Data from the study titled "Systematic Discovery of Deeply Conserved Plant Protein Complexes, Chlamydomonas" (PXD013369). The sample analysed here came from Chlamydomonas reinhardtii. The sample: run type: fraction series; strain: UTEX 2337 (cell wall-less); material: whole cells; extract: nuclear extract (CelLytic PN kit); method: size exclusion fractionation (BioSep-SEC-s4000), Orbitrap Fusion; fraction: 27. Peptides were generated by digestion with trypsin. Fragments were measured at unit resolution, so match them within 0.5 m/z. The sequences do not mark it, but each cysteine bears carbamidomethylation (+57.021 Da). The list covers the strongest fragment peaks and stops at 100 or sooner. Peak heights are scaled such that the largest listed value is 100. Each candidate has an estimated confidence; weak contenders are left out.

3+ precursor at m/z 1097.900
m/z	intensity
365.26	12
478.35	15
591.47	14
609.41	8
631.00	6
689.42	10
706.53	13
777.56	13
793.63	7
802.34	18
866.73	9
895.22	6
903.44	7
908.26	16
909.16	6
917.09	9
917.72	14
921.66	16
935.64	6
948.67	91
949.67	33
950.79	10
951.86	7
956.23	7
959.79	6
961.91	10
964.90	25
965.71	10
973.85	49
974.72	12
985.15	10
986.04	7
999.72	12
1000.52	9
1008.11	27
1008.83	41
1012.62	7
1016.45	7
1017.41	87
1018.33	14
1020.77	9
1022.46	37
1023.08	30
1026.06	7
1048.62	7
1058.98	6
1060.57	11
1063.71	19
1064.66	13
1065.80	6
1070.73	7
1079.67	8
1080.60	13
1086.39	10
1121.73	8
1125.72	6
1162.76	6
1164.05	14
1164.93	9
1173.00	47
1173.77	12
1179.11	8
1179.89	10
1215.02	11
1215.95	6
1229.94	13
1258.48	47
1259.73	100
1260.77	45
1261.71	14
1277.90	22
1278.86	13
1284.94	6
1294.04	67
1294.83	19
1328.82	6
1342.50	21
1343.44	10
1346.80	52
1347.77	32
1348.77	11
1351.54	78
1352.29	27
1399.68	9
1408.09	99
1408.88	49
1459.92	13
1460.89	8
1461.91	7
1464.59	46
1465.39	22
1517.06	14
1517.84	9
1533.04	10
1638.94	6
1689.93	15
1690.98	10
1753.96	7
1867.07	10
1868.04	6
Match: INHLIDAGTWRPLDETLSPVDPLEFSDLK 99%
Formula: C149H231N37O47
Theoretical neutral mass: 3290.6823 Da
Intensity explained: 69%
Order not fixed by the main ion series: R11-P12, P22-E24, F25-D27, L28-K29
Marked peaks: 365.26: b3, 478.35: b4, 591.47: b5, 609.41: y5, 689.42: b6-NH3, 706.53: b6, 777.56: b7, 802.34: b14++, 866.73: b15++, 903.44: y16++, 908.26: b16-H2O++, 917.09: b16++, 935.64: b9, 948.67: y8, 949.67: y8 M+1, 959.79: y17++, 964.90: b17-H2O++, 973.85: b17++, 1008.11: y18++ or b18-H2O++, 1017.41: b18++, 1022.46: y27+++, 1060.57: y28+++, 1063.71: y9, 1064.66: y9 M+1, 1086.39: y19++, 1121.73: b10, 1162.76: y10, 1173.00: b21++, 1179.11: y20++, 1229.94: y21++, 1258.48: y22++, 1259.73: y11, 1260.77: y11 M+1, 1277.90: b23++ or b11, 1284.94: y23-H2O++, 1294.04: y23++, 1328.82: y12-H2O, 1342.50: b24++ or y24-H2O++, 1346.80: y12, 1347.77: y12 M+1, 1351.54: y24++, 1408.09: y25++, 1459.92: y13, 1460.89: y13 M+1, 1464.59: y26++, 1517.06: b27++, 1533.04: y27++, 1689.93: y15, 1690.98: y15 M+1